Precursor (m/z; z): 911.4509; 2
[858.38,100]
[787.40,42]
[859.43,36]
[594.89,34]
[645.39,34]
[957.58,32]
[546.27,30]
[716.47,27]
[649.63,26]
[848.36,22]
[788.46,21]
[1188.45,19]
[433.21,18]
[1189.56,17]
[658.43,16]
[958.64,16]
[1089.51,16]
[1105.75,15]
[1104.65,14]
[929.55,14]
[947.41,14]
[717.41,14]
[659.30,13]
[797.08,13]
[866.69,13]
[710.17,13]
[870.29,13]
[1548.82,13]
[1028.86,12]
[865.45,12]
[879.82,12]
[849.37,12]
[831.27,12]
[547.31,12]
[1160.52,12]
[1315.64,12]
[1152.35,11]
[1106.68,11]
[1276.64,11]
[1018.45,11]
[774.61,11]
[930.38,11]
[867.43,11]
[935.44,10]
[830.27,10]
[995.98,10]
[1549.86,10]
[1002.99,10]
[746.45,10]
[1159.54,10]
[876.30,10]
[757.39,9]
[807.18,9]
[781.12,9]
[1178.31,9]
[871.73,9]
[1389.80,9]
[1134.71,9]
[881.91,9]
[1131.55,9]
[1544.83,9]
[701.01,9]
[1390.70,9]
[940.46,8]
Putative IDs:
* C[+57.0215]ITDNNFVAAAVLSGNR (confidence 0.99)
Modifications: carbamidomethylation on C1
Molecular formula: C76H124N24O26S
Precursor error: +1.8 ppm
Matched intensity: 55%
Bonds covered: 9 of 16
Measured neutral mass: 1820.887 Da
Fragment annotation:
433.21	y4
546.27	y5
547.31	y5 isotope
645.39	y6
716.47	y7
717.41	y7 isotope
787.40	y8
788.46	y8 isotope
848.36	b7-NH3
849.37	b7-NH3 isotope
858.38	y9
859.43	y9 isotope
865.45	b7
947.41	b8-NH3
957.58	y10
958.64	y10 isotope
1018.45	b9-NH3
1089.51	b10-NH3
1104.65	y11
1159.54	b11-H2O
1160.52	b11-NH3
1276.64	b12
1315.64	y13-NH3
1389.80	b13
1390.70	b13 isotope
1548.82	y15
1549.86	y15 isotope

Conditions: The proteins underwent trypsin digestion. Spectra were recorded on LTQ Orbitrap Velos using CID fragmentation. Fragment masses are of low resolution, good to about 0.5 m/z.